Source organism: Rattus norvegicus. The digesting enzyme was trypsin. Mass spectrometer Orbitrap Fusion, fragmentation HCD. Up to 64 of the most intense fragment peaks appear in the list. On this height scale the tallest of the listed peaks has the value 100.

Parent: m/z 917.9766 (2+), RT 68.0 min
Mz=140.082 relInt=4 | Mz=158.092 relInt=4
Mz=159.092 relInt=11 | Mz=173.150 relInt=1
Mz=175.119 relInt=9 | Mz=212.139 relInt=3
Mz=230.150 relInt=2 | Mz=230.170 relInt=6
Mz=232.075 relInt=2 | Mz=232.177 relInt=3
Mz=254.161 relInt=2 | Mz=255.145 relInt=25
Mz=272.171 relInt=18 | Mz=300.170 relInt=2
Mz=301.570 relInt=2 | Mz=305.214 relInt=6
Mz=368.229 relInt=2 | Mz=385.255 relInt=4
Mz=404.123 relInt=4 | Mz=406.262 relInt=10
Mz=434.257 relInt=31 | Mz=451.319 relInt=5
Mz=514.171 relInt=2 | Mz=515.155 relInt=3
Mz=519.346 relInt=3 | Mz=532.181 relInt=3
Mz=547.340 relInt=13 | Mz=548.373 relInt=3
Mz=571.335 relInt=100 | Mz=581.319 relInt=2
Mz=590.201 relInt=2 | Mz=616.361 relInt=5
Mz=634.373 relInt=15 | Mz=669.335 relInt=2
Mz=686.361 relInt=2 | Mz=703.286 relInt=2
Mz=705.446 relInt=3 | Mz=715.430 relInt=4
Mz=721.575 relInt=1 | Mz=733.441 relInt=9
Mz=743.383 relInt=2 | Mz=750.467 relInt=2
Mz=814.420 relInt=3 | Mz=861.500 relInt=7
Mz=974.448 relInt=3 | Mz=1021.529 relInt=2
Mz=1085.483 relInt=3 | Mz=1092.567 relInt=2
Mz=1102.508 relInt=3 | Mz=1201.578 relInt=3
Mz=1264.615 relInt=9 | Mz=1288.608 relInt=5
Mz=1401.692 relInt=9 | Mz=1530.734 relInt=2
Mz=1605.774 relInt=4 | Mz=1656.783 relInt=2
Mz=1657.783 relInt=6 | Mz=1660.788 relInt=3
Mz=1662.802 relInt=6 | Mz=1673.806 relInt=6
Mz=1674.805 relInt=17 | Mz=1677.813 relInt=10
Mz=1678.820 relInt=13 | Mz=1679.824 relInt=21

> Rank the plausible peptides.
(tmtpro)-ELSVQC(cam)AGDWLPR [0.99]

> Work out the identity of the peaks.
[(158.092, "y1-NH3"), (159.092, "imm(W)"), (175.119, "y1"), (232.075, "internal C(cam)A"), (254.161, "y2-H2O"), (255.145, "y2-NH3"), (272.171, "y2"), (300.170, "internal WL"), (305.214, "whole tag"), (368.229, "y3-NH3"), (385.255, "y3"), (404.123, "internal C(cam)AGD"), (406.262, "a1"), (434.257, "b1"), (519.346, "a2"), (547.340, "b2"), (571.335, "y4"), (616.361, "b3-H2O"), (634.373, "b3"), (669.335, "y5-NH3"), (686.361, "y5"), (705.446, "a4"), (715.430, "b4-H2O"), (733.441, "b4"), (743.383, "y6"), (814.420, "y7"), (861.500, "b5"), (974.448, "y8"), (1021.529, "b6"), (1085.483, "y9-NH3"), (1092.567, "b7"), (1102.508, "y9"), (1201.578, "y10"), (1264.615, "b9"), (1288.608, "y11"), (1401.692, "y12")]